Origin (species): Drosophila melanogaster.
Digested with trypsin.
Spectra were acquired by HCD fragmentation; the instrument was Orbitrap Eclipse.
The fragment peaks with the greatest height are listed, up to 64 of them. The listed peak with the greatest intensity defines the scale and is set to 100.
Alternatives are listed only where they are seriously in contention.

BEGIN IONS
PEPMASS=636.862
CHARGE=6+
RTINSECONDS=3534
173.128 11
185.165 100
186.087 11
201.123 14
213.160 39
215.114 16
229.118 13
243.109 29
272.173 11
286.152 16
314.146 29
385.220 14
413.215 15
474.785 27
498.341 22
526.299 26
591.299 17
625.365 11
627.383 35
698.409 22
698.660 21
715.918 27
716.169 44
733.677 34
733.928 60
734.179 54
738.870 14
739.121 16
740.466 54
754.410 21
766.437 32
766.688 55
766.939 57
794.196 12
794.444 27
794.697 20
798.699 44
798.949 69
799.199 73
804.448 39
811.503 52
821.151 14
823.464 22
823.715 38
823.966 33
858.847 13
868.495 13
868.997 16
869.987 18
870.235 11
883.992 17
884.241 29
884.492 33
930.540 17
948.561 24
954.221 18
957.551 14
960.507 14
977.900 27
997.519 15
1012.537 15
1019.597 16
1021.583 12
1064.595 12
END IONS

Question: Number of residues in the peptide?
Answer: Peptide length = 37 residues.

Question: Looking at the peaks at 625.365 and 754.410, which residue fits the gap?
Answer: Gap of 129.045 observed, consistent with residue mass 129.043 for glutamate (E).

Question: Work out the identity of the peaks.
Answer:
- 185.165: a2
- 766.939: y14-18^2
- 740.466: y6
- 811.503: y7
- 213.160: b2
- 804.448: y15^2
- 627.383: y5
- 243.109: int. AGGG
- 474.785: y8^2
- 977.900: y27^3
- 526.299: b7
- 948.561: y8
- 498.341: y4
- 754.410: b9
- 954.221: y26^3
- 930.540: y25^3
- 868.997: y16^2+i
- 1019.597: y9
- 821.151: y22^3
- 868.495: y16^2
- 858.847: y23^3
- 1064.595: y29^3
- 1021.583: y28^3
- 272.173: y2
- 625.365: b8
- 186.087: int. AGG

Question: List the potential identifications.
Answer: LVAGGGAVEMAASQLLTRKQVKGPYTAVAHALEIIPR
Confidence: 0.99

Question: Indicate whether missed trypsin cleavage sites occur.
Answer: 3 found, after R18, K19 and K22.

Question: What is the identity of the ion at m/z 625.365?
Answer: The m/z 625.365 peak is b8, meaning the first 8 residues (LVAGGGAV), charge 1+.

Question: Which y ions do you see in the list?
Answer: y2, y4, y5, y6, y7, y8, y9, y15, y16, y22, y23, y25, y26, y27, y28 and y29.